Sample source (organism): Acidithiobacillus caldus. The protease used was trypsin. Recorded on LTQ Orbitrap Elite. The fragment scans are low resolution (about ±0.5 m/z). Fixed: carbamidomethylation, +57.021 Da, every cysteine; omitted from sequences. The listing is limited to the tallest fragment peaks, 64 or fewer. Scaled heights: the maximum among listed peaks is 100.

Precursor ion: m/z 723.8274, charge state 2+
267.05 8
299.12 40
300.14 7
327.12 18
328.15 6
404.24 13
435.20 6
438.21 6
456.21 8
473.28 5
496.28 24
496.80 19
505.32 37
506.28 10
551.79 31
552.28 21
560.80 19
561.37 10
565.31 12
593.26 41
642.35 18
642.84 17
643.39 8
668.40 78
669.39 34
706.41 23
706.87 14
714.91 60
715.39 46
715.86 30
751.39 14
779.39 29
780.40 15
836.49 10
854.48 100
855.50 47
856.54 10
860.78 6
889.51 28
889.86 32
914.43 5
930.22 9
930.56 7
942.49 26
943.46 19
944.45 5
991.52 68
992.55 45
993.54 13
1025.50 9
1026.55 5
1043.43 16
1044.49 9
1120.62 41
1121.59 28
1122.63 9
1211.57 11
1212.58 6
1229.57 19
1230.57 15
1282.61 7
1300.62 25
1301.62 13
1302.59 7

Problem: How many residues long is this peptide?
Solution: The peptide has 10 residues.

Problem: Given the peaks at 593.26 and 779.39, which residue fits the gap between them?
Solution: The residue matching the gap of 186.13 is tryptophan (W), residue mass 186.08.

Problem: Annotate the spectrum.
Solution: y3 +WAK 404.24; y4 +T 505.32; y5 +Y 668.40; y6 +W 854.48; y7 +H 991.52; y7^2+ 496.28; y8 +E 1120.62; y8^2+ 560.80; y9^2+ +Y 642.35; b2 +YY 327.12; b3 +E 456.21; b4 +H 593.26; b5 +W 779.39; b6 +Y 942.49; b7 +T 1043.43; b8 +W 1229.57; b9 +A 1300.62; y6-18 836.49; b3-18 438.21; b7-18 1025.50; b8-18 1211.57; b9-18 1282.61; a2 299.12; a4 565.31; a5 751.39; a6 914.43; precursor-18^2+ 714.91; y4 M+1 506.28; y5 M+1 669.39; b5 M+1 780.40; y6 M+1 855.50; b6 M+1 943.46; y7 M+1 992.55; b7-18 M+1 1026.55; b7 M+1 1044.49; y8 M+1 1121.59; b8 M+1 1230.57; b9 M+1 1301.62

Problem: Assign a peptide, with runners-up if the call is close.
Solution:
1. YYEHWYTWAK - confident

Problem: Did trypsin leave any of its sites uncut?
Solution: Missed sites: 0.

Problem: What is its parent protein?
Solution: Uncharacterized protein (BAE27_07920, A0A1E7YMT3), residues 33 to 42.